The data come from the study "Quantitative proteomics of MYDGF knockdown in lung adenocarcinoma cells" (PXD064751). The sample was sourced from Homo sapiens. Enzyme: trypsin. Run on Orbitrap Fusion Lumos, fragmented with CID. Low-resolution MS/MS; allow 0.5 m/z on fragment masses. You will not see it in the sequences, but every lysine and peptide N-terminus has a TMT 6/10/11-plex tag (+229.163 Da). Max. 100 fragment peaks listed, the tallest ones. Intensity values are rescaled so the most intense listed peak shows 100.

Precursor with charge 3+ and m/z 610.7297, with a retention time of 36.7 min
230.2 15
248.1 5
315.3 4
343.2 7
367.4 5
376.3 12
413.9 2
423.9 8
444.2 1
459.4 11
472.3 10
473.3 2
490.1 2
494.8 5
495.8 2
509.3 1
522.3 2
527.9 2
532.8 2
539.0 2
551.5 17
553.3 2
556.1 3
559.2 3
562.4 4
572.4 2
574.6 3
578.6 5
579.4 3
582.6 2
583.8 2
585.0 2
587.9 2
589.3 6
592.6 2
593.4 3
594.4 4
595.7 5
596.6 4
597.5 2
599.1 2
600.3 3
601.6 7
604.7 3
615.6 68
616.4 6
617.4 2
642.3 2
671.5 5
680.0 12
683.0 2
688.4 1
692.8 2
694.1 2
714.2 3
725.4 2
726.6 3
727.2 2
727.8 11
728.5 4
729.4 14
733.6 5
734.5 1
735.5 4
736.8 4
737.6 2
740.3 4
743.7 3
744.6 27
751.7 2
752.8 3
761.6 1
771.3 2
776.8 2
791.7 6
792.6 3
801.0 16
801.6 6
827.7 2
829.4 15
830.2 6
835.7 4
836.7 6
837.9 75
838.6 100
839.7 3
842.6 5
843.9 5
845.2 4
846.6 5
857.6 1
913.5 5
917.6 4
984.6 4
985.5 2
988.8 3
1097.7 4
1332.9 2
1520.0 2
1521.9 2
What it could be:
#1 IEQELAAIKK, 99%
PTMs: only the fixed ones | Error: +4.3 ppm | Intensity explained: 36% | Bond coverage: 9 of 9 | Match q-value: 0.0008 | Order not shown by the fragments: none
What each peak is:
- a1, 315.3
- b1, 343.2
- y1, 376.3
- y4(2+), 459.4
- b2, 472.3
- b2 13C, 473.3
- y5(2+), 494.8
- y6(2+), 551.5
- a3, 572.4
- b3, 600.3
- y7(2+), 615.6
- y8(2+), 680.0
- b9(2+), 727.8
- b4, 729.4
- y2, 733.6
- y2 13C, 734.5
- y9(2+), 744.6
- b5, 842.6
- y3, 846.6
- b6, 913.5
- y4, 917.6
- b7, 984.6
- b7 13C, 985.5
- y5, 988.8
- b8, 1097.7